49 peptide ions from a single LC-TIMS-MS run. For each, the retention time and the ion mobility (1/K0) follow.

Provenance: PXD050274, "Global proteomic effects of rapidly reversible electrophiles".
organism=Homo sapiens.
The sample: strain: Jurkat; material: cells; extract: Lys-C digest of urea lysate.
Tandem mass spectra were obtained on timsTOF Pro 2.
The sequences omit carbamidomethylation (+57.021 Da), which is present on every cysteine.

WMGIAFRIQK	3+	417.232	35.8	0.742
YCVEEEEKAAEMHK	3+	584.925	21.4	0.839
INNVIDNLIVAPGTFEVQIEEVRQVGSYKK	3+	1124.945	46.2	1.007
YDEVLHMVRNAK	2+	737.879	24.9	1.029
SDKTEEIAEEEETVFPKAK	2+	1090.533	29.1	1.250
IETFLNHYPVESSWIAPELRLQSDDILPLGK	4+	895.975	47.1	1.078
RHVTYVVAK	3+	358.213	15.0	0.712
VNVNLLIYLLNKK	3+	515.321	45.3	0.786
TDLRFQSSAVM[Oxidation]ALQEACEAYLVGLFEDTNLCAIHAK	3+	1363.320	54.4	1.263
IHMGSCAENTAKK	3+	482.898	13.7	0.756
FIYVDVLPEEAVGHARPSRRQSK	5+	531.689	30.1	0.814
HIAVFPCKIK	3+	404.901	24.0	0.724
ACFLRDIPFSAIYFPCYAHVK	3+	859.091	45.2	1.067
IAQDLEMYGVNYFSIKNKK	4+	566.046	34.9	0.800
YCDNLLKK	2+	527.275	20.8	0.861
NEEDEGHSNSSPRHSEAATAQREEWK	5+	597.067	15.5	0.859
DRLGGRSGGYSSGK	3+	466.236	13.4	0.737
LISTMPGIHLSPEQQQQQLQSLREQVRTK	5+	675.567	33.6	0.901
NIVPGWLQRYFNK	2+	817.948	42.4	1.067
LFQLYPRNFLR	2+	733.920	38.5	1.038
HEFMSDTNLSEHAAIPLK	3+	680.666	30.3	0.931
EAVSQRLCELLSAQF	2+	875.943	46.3	1.069
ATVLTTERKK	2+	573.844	13.0	0.881
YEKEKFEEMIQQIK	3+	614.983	31.6	0.846
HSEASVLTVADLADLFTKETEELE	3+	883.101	54.2	0.963
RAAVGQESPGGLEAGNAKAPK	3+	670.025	18.8	0.946
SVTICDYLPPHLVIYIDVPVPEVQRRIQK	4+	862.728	45.1	0.988
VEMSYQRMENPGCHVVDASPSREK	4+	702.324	23.9	0.903
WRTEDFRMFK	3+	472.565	30.5	0.734
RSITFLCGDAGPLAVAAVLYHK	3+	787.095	43.7	1.050
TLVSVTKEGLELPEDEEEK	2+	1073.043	32.7	1.218
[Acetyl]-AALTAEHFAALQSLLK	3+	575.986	48.9	0.826
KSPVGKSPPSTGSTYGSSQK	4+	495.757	15.3	0.812
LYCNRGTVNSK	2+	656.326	14.4	0.936
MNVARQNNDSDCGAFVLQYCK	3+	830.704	30.4	0.925
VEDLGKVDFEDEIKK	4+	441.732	29.3	0.737
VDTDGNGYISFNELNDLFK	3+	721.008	48.3	0.917
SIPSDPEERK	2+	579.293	16.4	0.869
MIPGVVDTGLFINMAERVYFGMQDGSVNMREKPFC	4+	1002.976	56.6	1.131
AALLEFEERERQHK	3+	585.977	23.7	0.811
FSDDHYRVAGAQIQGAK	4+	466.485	22.5	0.790
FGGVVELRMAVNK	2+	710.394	31.7	1.008
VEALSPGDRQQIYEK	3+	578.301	23.3	0.812
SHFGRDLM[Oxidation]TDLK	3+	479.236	22.4	0.712
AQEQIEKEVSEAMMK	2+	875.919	31.6	1.125
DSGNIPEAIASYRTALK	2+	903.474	35.5	1.146
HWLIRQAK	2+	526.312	19.5	0.839
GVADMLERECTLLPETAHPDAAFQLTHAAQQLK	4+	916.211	40.9	1.125
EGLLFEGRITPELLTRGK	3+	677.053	37.8	0.938